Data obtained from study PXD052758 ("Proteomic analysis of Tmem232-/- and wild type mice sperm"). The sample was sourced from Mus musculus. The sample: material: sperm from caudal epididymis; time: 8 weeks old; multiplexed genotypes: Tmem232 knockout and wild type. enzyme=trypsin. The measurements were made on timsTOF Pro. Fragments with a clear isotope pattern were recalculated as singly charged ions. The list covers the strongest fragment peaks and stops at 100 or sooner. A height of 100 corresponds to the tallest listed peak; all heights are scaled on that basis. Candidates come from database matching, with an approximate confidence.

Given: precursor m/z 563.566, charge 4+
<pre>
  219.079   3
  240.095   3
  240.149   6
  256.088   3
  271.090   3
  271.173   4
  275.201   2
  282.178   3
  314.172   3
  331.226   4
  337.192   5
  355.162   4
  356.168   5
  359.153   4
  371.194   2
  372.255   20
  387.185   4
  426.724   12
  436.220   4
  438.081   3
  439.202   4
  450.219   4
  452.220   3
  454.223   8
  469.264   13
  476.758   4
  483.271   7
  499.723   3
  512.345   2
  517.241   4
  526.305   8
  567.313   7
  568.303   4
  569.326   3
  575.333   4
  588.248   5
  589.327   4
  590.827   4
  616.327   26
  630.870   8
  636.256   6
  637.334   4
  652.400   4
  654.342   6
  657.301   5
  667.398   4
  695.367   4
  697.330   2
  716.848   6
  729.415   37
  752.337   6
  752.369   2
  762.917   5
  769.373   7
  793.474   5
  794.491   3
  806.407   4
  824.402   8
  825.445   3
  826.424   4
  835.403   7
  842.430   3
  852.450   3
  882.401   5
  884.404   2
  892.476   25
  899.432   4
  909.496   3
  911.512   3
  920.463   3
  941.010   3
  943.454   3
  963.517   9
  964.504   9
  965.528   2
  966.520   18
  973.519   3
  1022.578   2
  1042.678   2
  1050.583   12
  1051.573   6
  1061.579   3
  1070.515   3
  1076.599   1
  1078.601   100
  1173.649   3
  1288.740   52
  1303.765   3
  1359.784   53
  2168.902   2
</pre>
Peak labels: 372.255 = y3, 426.724 = b7^2, 436.220 = int PLNE[-18.0106], 483.271 = b8^2, 616.327 = y5, 729.415 = y6, 835.403 = b7-NH3, 852.450 = b7, 892.476 = y7, 909.496 = y16-NH3^2, 963.517 = y8, 965.528 = b8, 1061.579 = b9-NH3, 1076.599 = y9, 1078.601 = b9, 1173.649 = y10, 1288.740 = b11, 1359.784 = b12
Matches:
- M[+15.9949]LRPLNE[-18.0106]LLPLAYIEDPKK, 50%
- MLRP[+15.9949]LNE[-18.0106]LLPLAYIEDPKK, 35%
- anything else, 15%
Protein: Murinoglobulin-1 (Mug1, P28665)
Neutral mass: 2250.235 Da